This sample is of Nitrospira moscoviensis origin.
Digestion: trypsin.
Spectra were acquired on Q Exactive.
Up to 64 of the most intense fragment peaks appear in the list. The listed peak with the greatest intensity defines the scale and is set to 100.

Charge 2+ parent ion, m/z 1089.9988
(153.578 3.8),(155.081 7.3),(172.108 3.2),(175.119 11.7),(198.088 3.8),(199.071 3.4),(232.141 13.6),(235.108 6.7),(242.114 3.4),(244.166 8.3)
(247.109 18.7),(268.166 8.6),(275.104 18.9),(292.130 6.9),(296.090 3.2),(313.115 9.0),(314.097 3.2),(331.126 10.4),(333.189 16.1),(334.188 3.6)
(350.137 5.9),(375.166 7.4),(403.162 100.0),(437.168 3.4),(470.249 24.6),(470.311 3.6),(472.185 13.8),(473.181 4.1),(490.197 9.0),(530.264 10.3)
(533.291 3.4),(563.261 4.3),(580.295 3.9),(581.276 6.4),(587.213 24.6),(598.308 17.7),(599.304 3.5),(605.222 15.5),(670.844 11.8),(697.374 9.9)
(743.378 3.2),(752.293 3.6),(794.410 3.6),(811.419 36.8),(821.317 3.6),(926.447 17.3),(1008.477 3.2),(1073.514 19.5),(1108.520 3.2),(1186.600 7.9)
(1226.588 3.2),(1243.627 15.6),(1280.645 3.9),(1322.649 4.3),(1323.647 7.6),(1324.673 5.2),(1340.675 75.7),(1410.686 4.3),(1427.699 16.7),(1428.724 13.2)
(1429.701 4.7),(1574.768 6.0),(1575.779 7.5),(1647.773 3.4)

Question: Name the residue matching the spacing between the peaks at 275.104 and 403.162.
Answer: The gap comes to 128.058. The residue that fits is glutamine (Q), residue mass 128.059.

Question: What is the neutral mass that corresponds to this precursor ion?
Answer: That works out to 2177.983 Da: (m/z − 1.00728) × 2.

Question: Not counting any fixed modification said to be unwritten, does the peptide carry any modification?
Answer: Yes. To be listed: cyclisation to pyroglutamate on the N-terminus.

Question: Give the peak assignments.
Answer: {"175.12": "y1 +R", "232.14": "y2 +G", "333.19": "y3 +T", "470.25": "y4 +H", "598.31": "y5 +Q", "697.37": "y6 +V", "811.42": "y7 +N", "926.45": "y8 +D", "1073.51": "y9 +F", "1186.60": "y10 +L", "1243.63": "y11 +G", "1340.68": "y12 +P", "670.84": "y12 2+", "1427.70": "y13 +S", "1574.77": "y14 +F", "275.10": "b2 +[Gln->pyro-Glu]-QY", "403.16": "b3 +Q", "490.20": "b4 +S", "605.22": "b5 +D", "752.29": "b6 +F", "580.30": "y5-H2O", "581.28": "y5-NH3", "1226.59": "y11-NH3", "1322.65": "y12-H2O", "1323.65": "y12-NH3", "1410.69": "y13-NH3", "472.19": "b4-H2O", "587.21": "b5-H2O", "821.32": "b7-H2O", "247.11": "a2", "375.17": "a3", "155.08": "PG internal", "235.11": "FS internal", "242.11": "SPG internal", "268.17": "PGL internal", "292.13": "YQ internal", "313.12": "QSD-H2O internal", "331.13": "QSD internal", "350.14": "SDF internal", "437.17": "SDFS internal", "530.26": "PGLFD internal", "1575.78": "y14 iso1"}

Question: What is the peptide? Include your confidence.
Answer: [Gln->pyro-Glu]-QYQSDFSPGLFDNVQHTGR
Confidence: firm

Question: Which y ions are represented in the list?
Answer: y1, y2, y3, y4, y5, y6, y7, y8, y9, y10, y11, y12, y13 and y14.

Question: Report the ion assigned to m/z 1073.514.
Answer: The ion y9 accounts for m/z 1073.514: the last 9 residues (FDNVQHTGR), charge 1+.

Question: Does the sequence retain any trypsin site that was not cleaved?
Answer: Zero.

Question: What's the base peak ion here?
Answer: The ion b3 gives the peak at m/z 403.162; it corresponds to the first 3 residues (QYQ), charge 1+.